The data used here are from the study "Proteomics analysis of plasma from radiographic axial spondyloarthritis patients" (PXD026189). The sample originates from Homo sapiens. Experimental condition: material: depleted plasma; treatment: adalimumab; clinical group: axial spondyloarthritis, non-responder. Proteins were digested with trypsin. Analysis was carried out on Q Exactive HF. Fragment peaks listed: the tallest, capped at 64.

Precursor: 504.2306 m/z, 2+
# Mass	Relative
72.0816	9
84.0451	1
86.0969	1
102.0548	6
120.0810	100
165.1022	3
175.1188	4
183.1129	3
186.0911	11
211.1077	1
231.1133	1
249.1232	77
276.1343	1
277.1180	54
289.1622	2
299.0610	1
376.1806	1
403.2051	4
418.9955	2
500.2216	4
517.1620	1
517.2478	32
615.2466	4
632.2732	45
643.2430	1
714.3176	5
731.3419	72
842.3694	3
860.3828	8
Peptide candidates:
* FQ[+0.9840]VDNNNR (99%)
PTMs: deamidation on Q2 | Molecular formula: C41H62N14O16 | Calculated mass: 1006.4468 Da | Explained intensity: 92% | Cleavages seen: 7 of 7 | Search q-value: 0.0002 | Protein match: Alpha-2-macroglobulin (A2M, P01023) | Position in protein: 1290-1297 | Neutral mass: 1006.447 Da | Order not fixed by the main ion series: none
Interpreted peaks: imm(V) 72.0816; imm(F) 120.0810; y1 175.1188; a2 249.1232; b2 277.1180; y2 289.1622; y3 403.2051; y4-NH3 500.2216; y4 517.2478; y5-NH3 615.2466; y5 632.2732; y6-NH3 714.3176; y6 731.3419; y7-H2O 842.3694; y7 860.3828